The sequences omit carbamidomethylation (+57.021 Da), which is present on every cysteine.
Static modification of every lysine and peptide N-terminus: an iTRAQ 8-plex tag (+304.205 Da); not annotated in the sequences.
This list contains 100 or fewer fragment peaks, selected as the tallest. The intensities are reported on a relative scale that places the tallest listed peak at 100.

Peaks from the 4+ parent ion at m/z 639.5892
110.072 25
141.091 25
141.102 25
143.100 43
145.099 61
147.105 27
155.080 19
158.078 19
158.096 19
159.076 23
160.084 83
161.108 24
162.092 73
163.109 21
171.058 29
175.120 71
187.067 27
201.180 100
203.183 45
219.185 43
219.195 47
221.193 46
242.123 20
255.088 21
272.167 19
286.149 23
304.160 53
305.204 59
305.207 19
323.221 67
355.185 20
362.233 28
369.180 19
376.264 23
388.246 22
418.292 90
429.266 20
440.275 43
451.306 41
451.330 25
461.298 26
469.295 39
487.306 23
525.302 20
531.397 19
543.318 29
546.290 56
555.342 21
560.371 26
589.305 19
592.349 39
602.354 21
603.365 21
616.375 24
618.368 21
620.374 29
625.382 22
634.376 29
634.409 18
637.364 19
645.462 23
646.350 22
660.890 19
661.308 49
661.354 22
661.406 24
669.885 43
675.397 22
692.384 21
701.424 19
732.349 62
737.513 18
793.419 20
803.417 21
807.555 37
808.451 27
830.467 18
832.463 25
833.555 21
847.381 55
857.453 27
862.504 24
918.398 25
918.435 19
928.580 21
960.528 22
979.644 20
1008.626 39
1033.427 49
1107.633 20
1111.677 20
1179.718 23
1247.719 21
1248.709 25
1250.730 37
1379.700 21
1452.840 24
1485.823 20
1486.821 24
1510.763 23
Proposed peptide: KAEATASALADADADLEER 0.99
Mods: only the fixed ones
Theoretical neutral mass: 2554.3336 Da
Backbone bonds with an ion: 14 of 18
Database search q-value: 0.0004
Protein match: Charged multivesicular body protein 2a (Chmp2a, Q9DB34)
Protein positions: 197-215
Stretches of unproven order: A2-E3, A6-S7, L9-A10, L16-E17
Peak identities: 158.10 is y1-NH3, 175.12 is y1, 286.15 is y2-H2O, 304.16 is y2, 469.30 is b3(2+), 546.29 is y4, 555.34 is b5(2+), 625.38 is b7-H2O(2+), 634.38 is b7(2+), 660.89 is b8-H2O(2+), 661.31 is y5, 669.89 is b8(2+), 732.35 is y6, 737.51 is b1, 847.38 is y7, 918.40 is y8, 1008.63 is b4, 1033.43 is y9, 1250.73 is b7-NH3

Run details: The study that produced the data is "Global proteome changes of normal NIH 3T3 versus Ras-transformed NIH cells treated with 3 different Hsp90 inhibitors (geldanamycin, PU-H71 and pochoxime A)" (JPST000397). Source organism: Mus musculus. Conditions of this sample: material: cultured fibroblast cells; time: 24 h treatment; medium: DMEM with 10% fetal bovine serum; mixed in run: normal NIH-3T3 and Ras-transformed NIH-3T3 cells treated with vehicle (DMSO), geldanamycin, PU-H71 or pochoxime A. The protein sample was treated with trypsin for digestion. Spectra were acquired on TripleTOF 5600.